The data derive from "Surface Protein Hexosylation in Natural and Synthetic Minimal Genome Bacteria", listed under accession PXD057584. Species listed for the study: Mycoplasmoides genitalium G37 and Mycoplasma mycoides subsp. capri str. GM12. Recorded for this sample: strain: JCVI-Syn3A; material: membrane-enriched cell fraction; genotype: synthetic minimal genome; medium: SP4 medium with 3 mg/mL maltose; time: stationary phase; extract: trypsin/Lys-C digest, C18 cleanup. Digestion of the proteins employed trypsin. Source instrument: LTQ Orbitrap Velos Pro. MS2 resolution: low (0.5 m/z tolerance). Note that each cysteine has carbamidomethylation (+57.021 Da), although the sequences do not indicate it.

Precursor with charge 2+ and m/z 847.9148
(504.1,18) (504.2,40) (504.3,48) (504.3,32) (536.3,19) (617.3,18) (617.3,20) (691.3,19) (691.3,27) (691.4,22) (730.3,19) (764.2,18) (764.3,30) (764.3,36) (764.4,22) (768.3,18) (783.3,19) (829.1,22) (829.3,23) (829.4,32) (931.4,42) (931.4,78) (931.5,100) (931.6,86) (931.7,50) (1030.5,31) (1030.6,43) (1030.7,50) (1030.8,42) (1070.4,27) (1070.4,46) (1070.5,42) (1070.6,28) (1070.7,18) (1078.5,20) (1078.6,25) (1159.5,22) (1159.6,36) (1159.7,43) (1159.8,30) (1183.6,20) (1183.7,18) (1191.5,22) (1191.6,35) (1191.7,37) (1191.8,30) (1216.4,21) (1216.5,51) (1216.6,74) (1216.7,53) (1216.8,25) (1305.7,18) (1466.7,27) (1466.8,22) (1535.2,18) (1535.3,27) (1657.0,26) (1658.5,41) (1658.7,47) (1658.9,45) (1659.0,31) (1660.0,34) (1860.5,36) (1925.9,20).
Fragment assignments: y4 504.3 | b5 536.3 | y5 617.3 | y6 730.3 | b7 764.3 | y8 931.5 | y9 1030.7 | b10 1078.6 | y10 1159.7 | b11 1191.7 | b12 1305.7 | y13 1466.7
Sequence: IDSGYEVSNLINENK
How sure: 99%
Formula: C72H115N19O28
Bonds covered: 8 of 14
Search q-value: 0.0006
From protein: Adenylosuccinate synthetase (purA, Q6MSC7)
Residues: 204-218
Precursor neutral mass: 1693.815 Da